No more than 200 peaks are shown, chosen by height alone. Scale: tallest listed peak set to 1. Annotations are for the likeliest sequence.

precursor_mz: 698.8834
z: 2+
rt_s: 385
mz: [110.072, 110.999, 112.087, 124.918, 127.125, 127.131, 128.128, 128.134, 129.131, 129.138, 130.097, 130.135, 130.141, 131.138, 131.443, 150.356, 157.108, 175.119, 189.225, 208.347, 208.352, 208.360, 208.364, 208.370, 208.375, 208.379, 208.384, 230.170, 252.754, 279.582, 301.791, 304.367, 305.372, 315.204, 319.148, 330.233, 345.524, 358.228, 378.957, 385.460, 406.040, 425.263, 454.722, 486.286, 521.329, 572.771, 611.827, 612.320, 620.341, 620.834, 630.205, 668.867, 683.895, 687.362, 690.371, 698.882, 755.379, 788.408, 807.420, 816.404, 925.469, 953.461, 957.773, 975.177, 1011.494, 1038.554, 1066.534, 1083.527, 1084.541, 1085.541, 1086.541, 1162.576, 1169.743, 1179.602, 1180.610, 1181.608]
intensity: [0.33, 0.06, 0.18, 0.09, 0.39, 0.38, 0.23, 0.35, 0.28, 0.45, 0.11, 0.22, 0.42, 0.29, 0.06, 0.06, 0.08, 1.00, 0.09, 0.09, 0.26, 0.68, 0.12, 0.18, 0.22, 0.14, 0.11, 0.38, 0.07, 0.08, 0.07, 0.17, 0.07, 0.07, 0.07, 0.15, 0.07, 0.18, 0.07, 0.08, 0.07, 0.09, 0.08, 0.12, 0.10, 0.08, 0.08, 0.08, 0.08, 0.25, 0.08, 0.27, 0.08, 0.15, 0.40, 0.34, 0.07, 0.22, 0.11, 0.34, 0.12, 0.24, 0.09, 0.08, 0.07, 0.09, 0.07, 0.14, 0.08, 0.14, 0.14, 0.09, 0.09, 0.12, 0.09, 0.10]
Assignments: 110.072 -> imm. H; 112.087 -> imm. R-NH3; 127.125 -> reporter ion; 127.131 -> reporter ion; 128.128 -> reporter ion; 128.134 -> reporter ion; 129.131 -> reporter ion; 129.138 -> reporter ion; 130.135 -> reporter ion; 130.141 -> reporter ion; 131.138 -> reporter ion; 157.108 -> y(1)-H2O; 175.119 -> y(1); 230.170 -> tag ion; 330.233 -> a(1); 358.228 -> b(1); 486.286 -> b(2); 611.827 -> b(8)++; 687.362 -> b(4); 690.371 -> precursor-NH3++; 698.882 -> precursor++; 788.408 -> a(5); 807.420 -> y(6)-NH3; 816.404 -> b(5); 925.469 -> a(6); 953.461 -> b(6)
Possible peptides: {"(+229.16)-QQSNEHLRR": "secure"}
Calculated mass: 1395.7534 Da | Precursor mass error: -0.8 ppm | Intensity explained: 56% | Backbone bonds with an ion: 6 of 8 | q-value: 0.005 | Organism: Homo sapiens | Precursor neutral mass: 1395.752 Da | Order not shown by the fragments: S3-N4, L7-R8

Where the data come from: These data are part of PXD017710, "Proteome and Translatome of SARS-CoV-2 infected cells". The sample analysed here came from Homo sapiens. Sample conditions: run type: fraction series; material: cells; fraction: 2. The digesting enzyme was trypsin. Peptides were fragmented with HCD and the spectra were recorded on Q Exactive HF.